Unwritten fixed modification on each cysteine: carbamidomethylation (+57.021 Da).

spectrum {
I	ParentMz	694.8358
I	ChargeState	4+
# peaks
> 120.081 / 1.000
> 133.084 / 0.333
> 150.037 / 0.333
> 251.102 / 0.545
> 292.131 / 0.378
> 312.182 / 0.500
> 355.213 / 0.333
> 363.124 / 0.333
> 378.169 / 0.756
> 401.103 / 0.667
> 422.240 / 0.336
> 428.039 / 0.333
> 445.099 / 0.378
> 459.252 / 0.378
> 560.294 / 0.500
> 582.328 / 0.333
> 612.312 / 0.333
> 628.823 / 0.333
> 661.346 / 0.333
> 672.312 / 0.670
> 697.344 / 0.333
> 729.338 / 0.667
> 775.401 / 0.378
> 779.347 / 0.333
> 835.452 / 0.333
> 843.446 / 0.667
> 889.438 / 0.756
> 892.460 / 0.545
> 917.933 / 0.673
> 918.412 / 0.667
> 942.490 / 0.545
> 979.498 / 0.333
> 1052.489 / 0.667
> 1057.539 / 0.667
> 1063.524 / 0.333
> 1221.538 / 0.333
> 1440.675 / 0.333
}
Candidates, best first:
  APVSVQNFVDYVNSGFYNNTTFHR (secure)
Calculated monoisotopic mass: 2775.3041 Da | Precursor error: +3.6 ppm | Backbone bonds with an ion: 13 of 23 | Protein: Peptidyl-prolyl cis-trans isomerase A (ppiA, P0AFL5) | Position in protein: 49-72 | Protein's organism: Escherichia coli
Identified fragments: 120.081 is immonium F; 292.131 is internal SGF; 312.182 is y2; 378.169 is internal VDY; 459.252 is y3; 560.294 is y4; 582.328 is b6; 661.346 is y5; 672.312 is y11²⁺; 729.338 is y12²⁺; 775.401 is y6; 843.446 is b8; 889.438 is y7; 917.933 is y15²⁺; 942.490 is b9; 1052.489 is y8; 1057.539 is b10

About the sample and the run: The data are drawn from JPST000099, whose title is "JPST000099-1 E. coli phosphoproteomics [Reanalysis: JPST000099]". Sample: Escherichia coli. The sample: extract: phosphopeptide enrichment. Proteolysis was carried out with trypsin. Spectrometer: TripleTOF 5600.